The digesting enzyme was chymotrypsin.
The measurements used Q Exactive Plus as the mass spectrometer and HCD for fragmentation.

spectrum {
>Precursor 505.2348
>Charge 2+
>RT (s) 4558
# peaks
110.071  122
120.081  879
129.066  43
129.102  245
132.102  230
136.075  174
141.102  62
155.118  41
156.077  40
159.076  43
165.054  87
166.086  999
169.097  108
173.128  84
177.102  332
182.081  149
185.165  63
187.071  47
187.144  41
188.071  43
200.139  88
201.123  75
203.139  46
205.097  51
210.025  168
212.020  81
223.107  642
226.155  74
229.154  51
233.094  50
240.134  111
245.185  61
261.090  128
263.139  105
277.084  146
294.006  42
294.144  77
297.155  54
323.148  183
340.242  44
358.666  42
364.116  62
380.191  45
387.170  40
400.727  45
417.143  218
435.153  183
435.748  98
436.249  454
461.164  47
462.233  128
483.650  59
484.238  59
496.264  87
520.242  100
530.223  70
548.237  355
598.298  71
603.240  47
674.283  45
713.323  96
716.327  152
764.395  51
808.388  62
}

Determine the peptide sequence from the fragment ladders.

With a charge of 2+, the precursor at m/z 505.2348 amounts to 1008.455 Da as a neutral molecule.

Beginning at water plus a proton (19.018), read the y ions from the C-terminus:
y1 166.086: +147.068 = F
y2 223.107: +57.021 = G
y3 294.144: +71.037 = A
y5 462.233: +168.089 = perhaps A + P (order unknown)
From the final y ion to the full peptide (MH+): 547.23 = residues left unassigned

Stepping through the b ions from the N-terminus, beginning from a proton (1.007):
b2 277.084: +276.077 = perhaps E + M(+15.99) (order unknown)
b3 364.116: +87.032 = S
b4 435.153: +71.037 = A
b5 548.237: +113.084 = L/I
b7 716.327: +168.090 = perhaps A + P (order unknown)
Between the last b ion and the whole peptide (MH+ - H2O): 275.12 = perhaps F + Q, or K + M(+15.99) (order unknown)

Result: <276.077>SAL<168.090>AGF, incomplete where a mass is shown. L stands for leucine or isoleucine, which have the same mass.

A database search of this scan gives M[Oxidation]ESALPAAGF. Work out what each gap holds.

276.077: M[Oxidation]E, 276.078 by calculation
168.090: PA, 168.090 by calculation
Whole peptide: calculated 1008.459 Da, measured 1008.455.

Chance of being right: 99%
Interpreted peaks: 120.08 -> imm. F, 129.07 -> int(AG), 141.10 -> int(PA-CO), 159.08 -> int(SA), 166.09 -> y1, 169.10 -> int(PA), 205.10 -> y2-H2O, 223.11 -> y2, 240.13 -> int(PAA), 277.08 -> b2, 294.14 -> y3, 297.16 -> int(PAAG), 364.12 -> b3, 417.14 -> b4-H2O, 435.15 -> b4, 462.23 -> y5, 484.24 -> b5-CH4SO, 520.24 -> a5, 530.22 -> b5-H2O, 548.24 -> b5, 716.33 -> b7